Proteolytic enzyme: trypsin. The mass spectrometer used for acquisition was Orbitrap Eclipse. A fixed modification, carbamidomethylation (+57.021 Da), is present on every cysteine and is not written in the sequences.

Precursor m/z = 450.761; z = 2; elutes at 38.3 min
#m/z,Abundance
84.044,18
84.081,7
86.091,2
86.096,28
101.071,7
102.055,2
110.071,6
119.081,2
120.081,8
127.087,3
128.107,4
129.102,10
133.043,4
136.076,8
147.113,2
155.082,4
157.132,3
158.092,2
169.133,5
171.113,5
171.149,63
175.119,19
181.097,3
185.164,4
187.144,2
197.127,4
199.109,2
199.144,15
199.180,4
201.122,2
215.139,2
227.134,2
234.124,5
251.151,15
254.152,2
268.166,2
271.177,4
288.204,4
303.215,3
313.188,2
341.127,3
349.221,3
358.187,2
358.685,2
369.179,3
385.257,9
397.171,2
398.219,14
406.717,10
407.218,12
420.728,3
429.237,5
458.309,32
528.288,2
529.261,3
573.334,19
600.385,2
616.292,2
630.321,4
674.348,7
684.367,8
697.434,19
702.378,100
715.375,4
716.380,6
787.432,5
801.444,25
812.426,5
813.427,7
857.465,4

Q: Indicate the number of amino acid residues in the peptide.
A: Residue count: 8.

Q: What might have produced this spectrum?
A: VVEDGLLR [confident]

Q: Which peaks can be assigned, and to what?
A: 84.044: imm(E-H2O) | 86.096: imm(L/I) | 102.055: imm(E) | 158.092: y1-NH3 | 171.113: int. GL | 171.149: a2 | 175.119: y1 | 199.144: b2 | 271.177: y2-NH3 | 288.204: y2 | 458.309: y4 | 573.334: y5 | 684.367: y6-H2O | 702.378: y6 | 801.444: y7
Probably co-isolated: LHFMSQPTCPSKPLR/4 at m/z 450.48, with 251.151: b2 | 385.257: y3 | 398.219: b3 | 529.261: b4 | 600.385: y5 | 616.292: b5 | 697.434: y6 | 857.465: y7